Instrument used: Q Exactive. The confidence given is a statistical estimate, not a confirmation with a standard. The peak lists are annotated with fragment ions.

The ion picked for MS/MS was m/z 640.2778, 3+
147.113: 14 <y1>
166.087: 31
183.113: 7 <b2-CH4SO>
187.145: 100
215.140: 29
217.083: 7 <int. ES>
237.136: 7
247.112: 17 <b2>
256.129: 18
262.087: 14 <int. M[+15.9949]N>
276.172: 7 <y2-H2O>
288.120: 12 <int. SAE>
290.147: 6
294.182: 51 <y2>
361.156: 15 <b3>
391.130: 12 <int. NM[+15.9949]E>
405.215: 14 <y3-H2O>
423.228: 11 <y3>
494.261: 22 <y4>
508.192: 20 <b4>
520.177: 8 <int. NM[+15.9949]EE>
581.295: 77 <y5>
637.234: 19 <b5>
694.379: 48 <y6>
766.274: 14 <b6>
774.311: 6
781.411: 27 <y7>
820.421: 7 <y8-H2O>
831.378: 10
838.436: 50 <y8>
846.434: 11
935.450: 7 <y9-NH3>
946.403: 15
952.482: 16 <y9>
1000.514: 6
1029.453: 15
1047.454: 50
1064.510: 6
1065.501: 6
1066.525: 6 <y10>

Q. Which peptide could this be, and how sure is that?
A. VM[+15.9949]NM[+15.9949]EESNNGSLSAEFK (99%)

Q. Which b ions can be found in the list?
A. b2, b3, b4, b5 and b6.

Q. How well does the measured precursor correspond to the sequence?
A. Since the calculated m/z is 640.2768, the error works out to +1.6 ppm.